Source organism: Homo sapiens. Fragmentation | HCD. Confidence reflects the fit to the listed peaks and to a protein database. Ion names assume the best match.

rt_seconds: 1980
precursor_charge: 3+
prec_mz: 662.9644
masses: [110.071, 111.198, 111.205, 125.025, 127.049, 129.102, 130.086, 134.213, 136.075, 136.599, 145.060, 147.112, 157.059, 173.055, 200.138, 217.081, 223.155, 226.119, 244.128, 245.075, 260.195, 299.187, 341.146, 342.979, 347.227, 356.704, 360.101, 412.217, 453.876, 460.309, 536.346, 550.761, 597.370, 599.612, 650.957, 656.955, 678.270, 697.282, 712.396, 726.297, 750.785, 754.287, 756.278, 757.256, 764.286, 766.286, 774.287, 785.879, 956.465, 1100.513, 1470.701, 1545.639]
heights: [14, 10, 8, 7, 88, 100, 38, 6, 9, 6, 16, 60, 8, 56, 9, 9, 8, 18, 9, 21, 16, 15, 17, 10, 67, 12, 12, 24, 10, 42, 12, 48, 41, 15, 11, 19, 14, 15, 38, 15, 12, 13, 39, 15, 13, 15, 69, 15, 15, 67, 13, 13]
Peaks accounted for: 110.071 (imm. H), 129.102 (y1-H2O), 130.086 (y1-NH3), 145.060 (a2), 147.112 (y1), 173.055 (b2), 217.081 (int. DE-CO), 244.128 (int. DK), 245.075 (int. DE), 260.195 (y2), 299.187 (y5++), 347.227 (y3), 356.704 (y6++), 360.101 (int. DED), 412.217 (y7-H2O++), 460.309 (y4), 550.761 (y10++), 597.370 (y5), 656.955 (p-H2O+++), 712.396 (y6), 756.278 (b7-H2O), 757.256 (b7-NH3), 764.286 (b14++), 774.287 (b7), 785.879 (y14++), 956.465 (y8), 1100.513 (y10)
Top hit: GDEDDKNIGSDEDHLSLK
Match probability: 0.99
Next best: none
Modified residues: none
Theoretical neutral mass: 1985.8814 Da
Mass error: -5.0 ppm
Share of listed intensity explained: 71%
Cleavages seen: 11 of 17
From protein: T-cell surface glycoprotein CD3 epsilon chain (CD3E, P07766)
Order not fixed by the main ion series: G1-D2, E3-D4, D5-N7, G9-S10, D11-E12